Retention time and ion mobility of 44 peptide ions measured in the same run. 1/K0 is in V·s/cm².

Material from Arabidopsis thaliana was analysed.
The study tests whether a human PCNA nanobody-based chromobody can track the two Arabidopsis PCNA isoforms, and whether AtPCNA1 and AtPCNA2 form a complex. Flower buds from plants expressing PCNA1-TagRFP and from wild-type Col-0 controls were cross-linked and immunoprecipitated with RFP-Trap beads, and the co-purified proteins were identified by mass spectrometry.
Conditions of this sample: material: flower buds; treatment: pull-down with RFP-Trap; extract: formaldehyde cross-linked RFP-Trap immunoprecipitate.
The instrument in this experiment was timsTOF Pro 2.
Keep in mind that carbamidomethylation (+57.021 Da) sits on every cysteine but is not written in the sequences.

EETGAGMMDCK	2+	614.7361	14.9	0.898
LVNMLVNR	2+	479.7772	34.9	0.820
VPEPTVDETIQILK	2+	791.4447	60.8	1.068
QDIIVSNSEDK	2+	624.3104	17.7	0.920
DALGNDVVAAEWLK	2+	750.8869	65.1	0.978
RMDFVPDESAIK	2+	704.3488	37.4	0.978
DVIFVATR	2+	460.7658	37.8	0.808
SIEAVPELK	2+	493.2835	33.6	0.821
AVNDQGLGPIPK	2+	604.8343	28.6	0.892
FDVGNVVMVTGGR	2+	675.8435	53.9	0.926
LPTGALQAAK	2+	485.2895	22.6	0.816
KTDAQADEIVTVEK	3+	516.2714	20.2	0.796
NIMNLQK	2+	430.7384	23.4	0.766
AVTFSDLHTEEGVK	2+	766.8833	29.8	1.061
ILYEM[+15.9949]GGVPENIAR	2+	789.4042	38.1	1.026
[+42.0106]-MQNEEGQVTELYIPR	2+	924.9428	61.3	1.148
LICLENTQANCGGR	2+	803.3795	26.7	1.020
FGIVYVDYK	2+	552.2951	50.0	0.882
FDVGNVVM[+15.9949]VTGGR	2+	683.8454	47.1	0.925
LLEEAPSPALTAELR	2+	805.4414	53.9	1.046
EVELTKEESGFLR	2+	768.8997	38.4	1.041
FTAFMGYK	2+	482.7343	39.8	0.807
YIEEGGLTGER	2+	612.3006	20.4	0.903
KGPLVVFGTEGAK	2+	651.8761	35.4	0.954
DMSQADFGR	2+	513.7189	18.5	0.820
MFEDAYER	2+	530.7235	22.1	0.858
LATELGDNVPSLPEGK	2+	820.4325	45.8	1.046
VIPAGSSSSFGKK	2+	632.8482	14.7	0.977
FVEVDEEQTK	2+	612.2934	17.9	0.879
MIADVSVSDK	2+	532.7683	24.3	0.839
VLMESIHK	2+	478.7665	18.0	0.827
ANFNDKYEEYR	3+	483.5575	16.2	0.767
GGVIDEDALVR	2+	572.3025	36.3	0.875
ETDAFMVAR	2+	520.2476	29.0	0.833
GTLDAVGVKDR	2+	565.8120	17.2	0.911
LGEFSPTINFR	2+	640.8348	54.8	0.935
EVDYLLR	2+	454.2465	32.9	0.788
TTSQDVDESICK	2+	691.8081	14.8	0.945
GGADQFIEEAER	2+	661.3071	34.2	0.895
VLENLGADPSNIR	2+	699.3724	33.6	0.978
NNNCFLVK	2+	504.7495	24.6	0.859
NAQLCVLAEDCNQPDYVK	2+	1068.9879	43.0	1.192
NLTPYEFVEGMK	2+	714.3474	62.7	0.966
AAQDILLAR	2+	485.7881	33.8	0.814